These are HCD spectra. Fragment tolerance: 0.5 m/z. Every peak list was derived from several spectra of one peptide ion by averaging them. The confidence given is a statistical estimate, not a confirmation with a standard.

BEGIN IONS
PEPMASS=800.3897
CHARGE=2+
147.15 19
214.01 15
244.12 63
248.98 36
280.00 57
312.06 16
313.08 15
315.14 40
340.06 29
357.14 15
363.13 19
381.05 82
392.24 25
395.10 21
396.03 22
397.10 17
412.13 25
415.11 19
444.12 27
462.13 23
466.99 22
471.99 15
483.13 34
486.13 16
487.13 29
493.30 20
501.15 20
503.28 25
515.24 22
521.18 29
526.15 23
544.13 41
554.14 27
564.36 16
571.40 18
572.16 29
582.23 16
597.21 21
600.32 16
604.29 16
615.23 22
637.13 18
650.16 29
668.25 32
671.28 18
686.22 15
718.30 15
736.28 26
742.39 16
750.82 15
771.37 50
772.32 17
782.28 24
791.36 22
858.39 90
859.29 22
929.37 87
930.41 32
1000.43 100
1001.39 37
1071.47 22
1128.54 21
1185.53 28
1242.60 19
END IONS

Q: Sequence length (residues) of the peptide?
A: 21 amino acid residues.

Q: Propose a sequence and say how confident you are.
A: VSGGGGGGAAASGGAAAEAPK
Confidence: firm

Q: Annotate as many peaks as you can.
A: y1 147.15, y2 or b3 244.12, y3 315.14, b5-H2O 340.06, b6 415.11, y4 444.12, a8 501.15, y5 515.24, a9 572.16, b9-H2O 582.23, b9 600.32, b10 671.28, b11 742.39, y20^2+ 750.82, y9 771.37, y9 13C 772.32, p-H2O^2+ 791.36, y10 858.39, y10 13C 859.29, y11 929.37, y11 13C 930.41, y12 1000.43, y12 13C 1001.39, y13 1071.47, y14 1128.54, y15 1185.53, y16 1242.60

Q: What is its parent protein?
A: Large ribosomal subunit protein P3 (RPP3A, O24413), residues 79 to 99.

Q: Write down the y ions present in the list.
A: y1, y3, y4, y5, y9, y10, y11, y12, y13, y14, y15, y16 and y20.

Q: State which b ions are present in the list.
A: b6, b9, b10 and b11.

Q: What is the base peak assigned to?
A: At m/z 1000.43 the ion is y12, which denotes the last 12 residues (AASGGAAAEAPK), charge 1+.